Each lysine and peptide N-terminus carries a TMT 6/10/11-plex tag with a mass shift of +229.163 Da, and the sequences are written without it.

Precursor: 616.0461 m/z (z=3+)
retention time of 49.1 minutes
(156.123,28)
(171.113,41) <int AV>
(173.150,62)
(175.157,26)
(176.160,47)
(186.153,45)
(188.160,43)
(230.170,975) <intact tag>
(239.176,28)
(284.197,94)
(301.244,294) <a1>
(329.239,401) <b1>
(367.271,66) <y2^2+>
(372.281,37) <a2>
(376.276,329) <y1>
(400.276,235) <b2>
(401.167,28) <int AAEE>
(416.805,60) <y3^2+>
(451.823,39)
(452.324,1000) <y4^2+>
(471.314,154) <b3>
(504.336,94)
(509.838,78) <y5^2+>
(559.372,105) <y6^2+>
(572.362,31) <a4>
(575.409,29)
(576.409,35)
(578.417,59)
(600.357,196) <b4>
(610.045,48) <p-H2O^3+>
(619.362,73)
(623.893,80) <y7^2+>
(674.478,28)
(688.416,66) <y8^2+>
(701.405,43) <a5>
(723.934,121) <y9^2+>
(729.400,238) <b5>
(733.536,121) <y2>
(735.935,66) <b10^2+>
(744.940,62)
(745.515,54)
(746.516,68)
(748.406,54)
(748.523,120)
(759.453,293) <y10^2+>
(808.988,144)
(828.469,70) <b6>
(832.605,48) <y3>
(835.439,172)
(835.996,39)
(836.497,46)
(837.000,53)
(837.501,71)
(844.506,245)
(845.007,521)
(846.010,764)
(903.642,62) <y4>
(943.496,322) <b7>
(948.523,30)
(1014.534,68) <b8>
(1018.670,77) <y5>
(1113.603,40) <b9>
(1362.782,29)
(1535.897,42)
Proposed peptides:
1) VAAEEVDAVKK (prob. 99%)
Share of listed intensity explained: 64%
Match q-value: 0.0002
Taxon: Drosophila melanogaster
Measured neutral mass: 1845.116 Da
Residues whose order the peaks leave open: none

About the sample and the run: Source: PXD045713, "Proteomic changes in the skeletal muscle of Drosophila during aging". Sample source (organism): Drosophila melanogaster. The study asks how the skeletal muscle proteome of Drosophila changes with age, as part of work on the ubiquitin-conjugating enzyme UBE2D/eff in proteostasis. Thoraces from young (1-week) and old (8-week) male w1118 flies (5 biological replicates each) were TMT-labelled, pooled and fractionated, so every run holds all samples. The sample: run type: fraction series; strain: w1118; material: thorax (skeletal muscle), male; mixed conditions: age 1 week and 8 weeks; fraction: 12. enzyme=trypsin. Mass spectrometer: Orbitrap Fusion. Fragmentation method: HCD.